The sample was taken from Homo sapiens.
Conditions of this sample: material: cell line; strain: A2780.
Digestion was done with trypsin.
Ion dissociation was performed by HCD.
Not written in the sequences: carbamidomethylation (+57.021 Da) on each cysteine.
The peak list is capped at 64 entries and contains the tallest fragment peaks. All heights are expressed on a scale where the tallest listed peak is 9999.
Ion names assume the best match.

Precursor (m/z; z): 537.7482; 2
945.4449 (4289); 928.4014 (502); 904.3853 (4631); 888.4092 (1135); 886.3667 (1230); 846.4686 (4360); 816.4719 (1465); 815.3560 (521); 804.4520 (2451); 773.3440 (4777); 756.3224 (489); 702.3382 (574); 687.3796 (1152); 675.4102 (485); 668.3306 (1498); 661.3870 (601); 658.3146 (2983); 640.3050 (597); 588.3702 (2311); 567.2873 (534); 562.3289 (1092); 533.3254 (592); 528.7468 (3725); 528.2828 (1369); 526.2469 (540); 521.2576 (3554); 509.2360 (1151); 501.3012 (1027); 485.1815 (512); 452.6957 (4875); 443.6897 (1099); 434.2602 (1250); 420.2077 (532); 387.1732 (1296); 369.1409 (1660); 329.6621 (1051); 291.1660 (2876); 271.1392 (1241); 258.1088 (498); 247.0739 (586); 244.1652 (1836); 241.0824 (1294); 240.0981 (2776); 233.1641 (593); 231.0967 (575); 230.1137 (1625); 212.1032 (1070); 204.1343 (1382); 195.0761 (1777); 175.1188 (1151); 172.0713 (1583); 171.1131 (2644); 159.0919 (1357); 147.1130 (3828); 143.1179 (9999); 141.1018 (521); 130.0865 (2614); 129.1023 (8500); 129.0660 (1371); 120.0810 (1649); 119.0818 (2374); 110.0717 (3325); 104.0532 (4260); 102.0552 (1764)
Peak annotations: y(1) +K = 147.11; y(2) +G = 204.13; y(3) +S = 291.17; y(4) +E = 420.21; y(5) +T = 521.26; y(6) +H = 658.31; y(6)(2+) = 329.66; y(7) +D = 773.34; y(7)(2+) = 387.17; y(8) +M = 904.39; y(8)(2+) = 452.70; y(9)(2+) +L = 509.24; b(2) +GL = 171.11; y(1)-18 = 129.10; y(1)-17 = 130.09; y(6)-18 = 640.31; y(7)-17 = 756.32; y(8)-18 = 886.37; y(8)-18(2+) = 443.69; a(2) = 143.12; precursor-18(2+) = 528.75; internal-TE = 231.10; internal-MD = 247.07; internal-MDHT = 485.18; E immonium = 102.06; M immonium = 104.05; H immonium = 110.07
Plausible peptides:
1) GLMDHTESGK	secure
Modified residues: none
Error: +0.6 ppm
Bonds covered: 9 of 9
Source protein: Hepatocyte growth factor (HGF, P14210)
Species: Homo sapiens
Neutral mass: 1073.482 Da
Order taken from the database: none